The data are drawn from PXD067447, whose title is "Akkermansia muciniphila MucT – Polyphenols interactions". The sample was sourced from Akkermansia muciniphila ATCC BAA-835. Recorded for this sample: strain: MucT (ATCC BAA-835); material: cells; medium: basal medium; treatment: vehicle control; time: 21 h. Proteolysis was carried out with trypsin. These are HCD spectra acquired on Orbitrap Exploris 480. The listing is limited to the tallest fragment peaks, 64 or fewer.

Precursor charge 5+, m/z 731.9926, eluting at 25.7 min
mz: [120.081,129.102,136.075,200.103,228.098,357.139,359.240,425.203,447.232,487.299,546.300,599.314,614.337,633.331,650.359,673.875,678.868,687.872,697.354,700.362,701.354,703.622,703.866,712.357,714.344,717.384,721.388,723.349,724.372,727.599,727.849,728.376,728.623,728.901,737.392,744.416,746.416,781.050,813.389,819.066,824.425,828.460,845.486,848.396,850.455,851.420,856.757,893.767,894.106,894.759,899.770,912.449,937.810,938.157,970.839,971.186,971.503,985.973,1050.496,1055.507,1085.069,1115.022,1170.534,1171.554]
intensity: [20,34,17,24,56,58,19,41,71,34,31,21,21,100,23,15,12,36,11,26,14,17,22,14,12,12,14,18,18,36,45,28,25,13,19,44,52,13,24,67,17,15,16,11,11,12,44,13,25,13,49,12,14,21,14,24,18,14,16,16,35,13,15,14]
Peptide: RIEAETKTAGGLFLPDTAKEKPQEAEVISVGTGGR
Match confidence: very likely, 90%
PTMs: none
Chemical formula: C158H263N45O54
Calculated mass: 3654.9217 Da
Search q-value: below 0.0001
Protein's organism: Akkermansia muciniphila
Observed mass: 3654.927 Da
Order taken from the database: R1-E5, T8-L12, P15-D16, T17-E26, G31-R35
Assigned peaks: F immonium at 120.081, y5+ at 447.232, y6+ at 546.300, b5+ at 599.314, b12++ at 614.337, y7+ at 633.331, b13-H2O++ at 678.868, b13++ at 687.872, b6+ at 700.362, b14++ at 744.416, y8+ at 746.416, b7+ at 828.460, y9+ at 845.486, b16++ at 850.455, b27+++ at 970.839, y21++ at 1085.069